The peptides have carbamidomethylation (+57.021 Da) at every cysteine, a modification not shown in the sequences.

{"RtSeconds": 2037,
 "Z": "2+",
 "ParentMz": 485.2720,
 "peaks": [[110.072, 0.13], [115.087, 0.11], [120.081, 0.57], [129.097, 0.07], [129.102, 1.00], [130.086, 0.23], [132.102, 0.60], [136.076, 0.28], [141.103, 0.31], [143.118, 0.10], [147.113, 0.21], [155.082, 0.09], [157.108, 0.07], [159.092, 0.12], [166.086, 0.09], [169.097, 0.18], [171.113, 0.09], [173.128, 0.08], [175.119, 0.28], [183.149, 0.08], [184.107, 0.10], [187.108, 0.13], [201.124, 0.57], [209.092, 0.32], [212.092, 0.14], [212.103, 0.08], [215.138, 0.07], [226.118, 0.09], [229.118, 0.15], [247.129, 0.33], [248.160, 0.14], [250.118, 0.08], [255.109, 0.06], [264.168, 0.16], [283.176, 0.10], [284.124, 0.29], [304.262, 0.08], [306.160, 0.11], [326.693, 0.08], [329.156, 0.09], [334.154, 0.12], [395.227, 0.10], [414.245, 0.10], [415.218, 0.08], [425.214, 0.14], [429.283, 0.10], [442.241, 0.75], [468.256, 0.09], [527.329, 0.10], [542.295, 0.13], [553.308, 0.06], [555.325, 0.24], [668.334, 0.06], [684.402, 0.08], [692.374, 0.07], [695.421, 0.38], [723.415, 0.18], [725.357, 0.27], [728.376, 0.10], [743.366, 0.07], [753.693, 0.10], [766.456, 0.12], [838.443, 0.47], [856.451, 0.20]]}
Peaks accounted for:
mz,ion
132.102,y1+
143.118,a2+
171.113,b2+
229.118,y2-H2O+
247.129,y2+
284.124,internal PAD
326.693,b6++
329.156,internal GDR
414.245,a4+
415.218,y4+
425.214,b4-NH3+
442.241,b4+
527.329,a5+
555.325,b5+
684.402,y6+
695.421,a7+
723.415,b7+
838.443,b8+
856.451,y8+
Candidate: LGDRIPADI
Certainty: 0.99
PTMs: none
Chemical formula: C42H72N12O14
Mass error: +0.4 ppm
Bonds covered: 8 of 8
Peptide ends: one end was not made by the enzyme
Order not fixed by the main ion series: none

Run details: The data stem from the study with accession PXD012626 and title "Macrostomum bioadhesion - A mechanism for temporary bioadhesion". Source organism: Macrostomum lignano. Experimental condition: strain: DV1. Cleavage enzyme: trypsin. Run on Q Exactive, fragmented with HCD.